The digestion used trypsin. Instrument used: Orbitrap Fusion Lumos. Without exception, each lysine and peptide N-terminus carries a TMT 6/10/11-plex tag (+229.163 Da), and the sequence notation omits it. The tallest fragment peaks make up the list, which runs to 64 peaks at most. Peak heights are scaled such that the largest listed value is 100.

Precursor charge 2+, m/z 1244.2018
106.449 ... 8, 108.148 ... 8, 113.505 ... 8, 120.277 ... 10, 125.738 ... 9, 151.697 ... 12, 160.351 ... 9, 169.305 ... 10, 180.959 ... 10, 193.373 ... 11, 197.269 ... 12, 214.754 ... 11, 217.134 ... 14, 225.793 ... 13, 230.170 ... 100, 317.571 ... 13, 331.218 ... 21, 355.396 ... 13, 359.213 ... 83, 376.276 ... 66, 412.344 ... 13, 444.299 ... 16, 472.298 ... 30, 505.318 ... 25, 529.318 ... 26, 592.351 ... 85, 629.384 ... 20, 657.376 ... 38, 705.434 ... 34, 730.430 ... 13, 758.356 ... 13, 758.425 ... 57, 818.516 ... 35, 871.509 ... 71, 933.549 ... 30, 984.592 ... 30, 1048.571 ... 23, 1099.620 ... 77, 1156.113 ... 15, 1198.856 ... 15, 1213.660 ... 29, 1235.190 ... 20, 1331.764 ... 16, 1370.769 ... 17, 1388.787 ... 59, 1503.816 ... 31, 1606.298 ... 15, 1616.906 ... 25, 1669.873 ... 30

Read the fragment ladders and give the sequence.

The neutral mass calculated from the precursor m/z 1244.2018 and charge 2+ is 2486.389 Da.

y fragments, read from the C-terminus, starting with one water and one proton (19.018):
y1 376.276: +357.258 = K(+229.16)
y2 505.318: +129.042 = E
y3 592.351: +87.033 = S
y4 705.434: +113.083 = L/I
y5 818.516: +113.082 = L/I
y6 933.549: +115.033 = D
y7 1048.571: +115.022 = D
y ion 1331.764: +283.193 = residues left unassigned
y ion 1388.787: +57.023 = G
y ion 1503.816: +115.029 = D
y ion 1616.906: +113.090 = L/I
Spacing between the final y ion and MH+: 870.49 = residues left unassigned

b-ion series, N-terminus onward, starting at 1.007 (a proton):
b1 359.213: +358.206 = E with the terminal +229.16
b2 472.298: +113.085 = L/I
b3 529.318: +57.020 = G
b4 657.376: +128.058 = Q
b5 758.425: +101.049 = T
b6 871.509: +113.084 = L/I
b7 984.592: +113.083 = L/I
b8 1099.620: +115.028 = D
b ion 1213.660: +114.040 = perhaps N, or G + G
b ion 1669.873: +456.213 = residues left unassigned

Across the two ladders, b 1213.660 to the complement of y 1331.764: 57.02 = G
Across the two ladders, b 1213.660 to the complement of y 1048.571: 226.17 = perhaps L/I + L/I

Combined: ELGQTLLDGG{226.17}DDLLSEK. These steps give only the mass of each gap. Read L as L or I.

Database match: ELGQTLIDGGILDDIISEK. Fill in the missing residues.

IL accounts for the 226.17 gap (calc. 226.168).
Peptide mass: 2486.389 Da (calculated).

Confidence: near certain
Fragment annotation:
m/z 230.170: whole tag
m/z 331.218: a(1)
m/z 359.213: b(1)
m/z 376.276: y(1)
m/z 444.299: a(2)
m/z 472.298: b(2)
m/z 505.318: y(2)
m/z 529.318: b(3)
m/z 592.351: y(3)
m/z 629.384: a(4)
m/z 657.376: b(4)
m/z 705.434: y(4)
m/z 730.430: a(5)
m/z 758.425: b(5)
m/z 818.516: y(5)
m/z 871.509: b(6)
m/z 933.549: y(6)
m/z 984.592: b(7)
m/z 1048.571: y(7)
m/z 1099.620: b(8)
m/z 1213.660: b(10)
m/z 1235.190: precursor-H2O++
m/z 1331.764: y(10)
m/z 1370.769: y(11)-H2O
m/z 1388.787: y(11)
m/z 1503.816: y(12)
m/z 1616.906: y(13)
m/z 1669.873: b(14)